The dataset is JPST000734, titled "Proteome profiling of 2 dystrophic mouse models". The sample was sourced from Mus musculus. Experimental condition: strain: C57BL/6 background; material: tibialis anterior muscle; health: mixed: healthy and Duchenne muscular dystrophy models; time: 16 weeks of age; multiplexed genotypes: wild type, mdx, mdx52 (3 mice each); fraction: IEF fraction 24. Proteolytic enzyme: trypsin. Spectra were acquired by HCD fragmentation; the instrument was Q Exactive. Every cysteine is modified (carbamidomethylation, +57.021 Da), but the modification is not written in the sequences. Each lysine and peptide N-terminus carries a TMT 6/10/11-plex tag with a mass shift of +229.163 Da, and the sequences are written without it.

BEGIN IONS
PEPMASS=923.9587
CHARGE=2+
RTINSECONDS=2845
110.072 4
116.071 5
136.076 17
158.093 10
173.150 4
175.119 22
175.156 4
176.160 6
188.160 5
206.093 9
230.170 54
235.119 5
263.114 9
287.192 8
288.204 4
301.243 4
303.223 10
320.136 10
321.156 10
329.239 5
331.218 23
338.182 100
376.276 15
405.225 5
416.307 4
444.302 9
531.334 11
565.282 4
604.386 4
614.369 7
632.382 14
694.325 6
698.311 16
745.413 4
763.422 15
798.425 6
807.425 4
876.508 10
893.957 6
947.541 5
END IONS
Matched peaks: immonium Y at 136.076, y1-17 at 158.093, y1 at 175.119, cleaved tag at 230.170, a1 at 303.223, y2-17 at 321.156, b1 at 331.218, y2 at 338.182, a2 at 416.307, b2 at 444.302, b3 at 531.334, a4 at 604.386, b4-18 at 614.369, b4 at 632.382, y6 at 698.311, b5-18 at 745.413, b5 at 763.422, b6 at 876.508, b7 at 947.541
Candidate peptides:
1. TLSTMIASDTSGDYR, very strong
Chemical formula: C74[13C]4H128N19[15N]O29S
Calculated mass: 1845.8981 Da
Explained intensity: 73%
Bond coverage: 10 of 14
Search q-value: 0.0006
Protein: Annexin A7 (Anxa7, Q07076)
Position in protein: 440-454
Neutral mass: 1845.903 Da